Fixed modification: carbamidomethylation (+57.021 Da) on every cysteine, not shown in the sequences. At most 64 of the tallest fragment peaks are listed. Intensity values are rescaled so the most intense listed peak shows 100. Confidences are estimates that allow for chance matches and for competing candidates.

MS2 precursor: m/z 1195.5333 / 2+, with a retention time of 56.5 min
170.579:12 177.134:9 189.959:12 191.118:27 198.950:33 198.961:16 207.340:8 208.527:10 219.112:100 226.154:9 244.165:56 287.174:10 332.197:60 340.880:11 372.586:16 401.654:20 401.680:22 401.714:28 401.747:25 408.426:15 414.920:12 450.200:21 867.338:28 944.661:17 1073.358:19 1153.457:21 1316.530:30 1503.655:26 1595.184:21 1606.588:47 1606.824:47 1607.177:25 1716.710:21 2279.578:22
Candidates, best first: {"AFIISGSPDSVYQSASCTCDPK": 0.90}
PTMs: only the fixed ones; Elemental formula: C101H156N26O37S2; Calculated mass: 2389.0566 Da; Mass error: -1.9 ppm; Matched intensity: 41%; Cleavages seen: 6 of 21; Protein match: GMP synthase (glutamine-hydrolyzing) (G4M0Y0)
Ions assigned:
- 191.118: a2
- 219.112: b2
- 226.154: y2-H2O
- 244.165: y2
- 332.197: b3
- 450.200: YQSA internal
- 867.338: y7
- 1153.457: y10
- 1316.530: y11

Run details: The sample derives from Schistosoma mansoni. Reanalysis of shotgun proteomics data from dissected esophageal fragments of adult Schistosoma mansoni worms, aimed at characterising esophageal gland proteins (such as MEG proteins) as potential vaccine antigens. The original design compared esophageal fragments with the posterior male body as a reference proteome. The sample: material: esophageal fragment of adult worm; time: adult, 45 days after mouse infection. The protease here was trypsin. Data were collected on Q Exactive HF.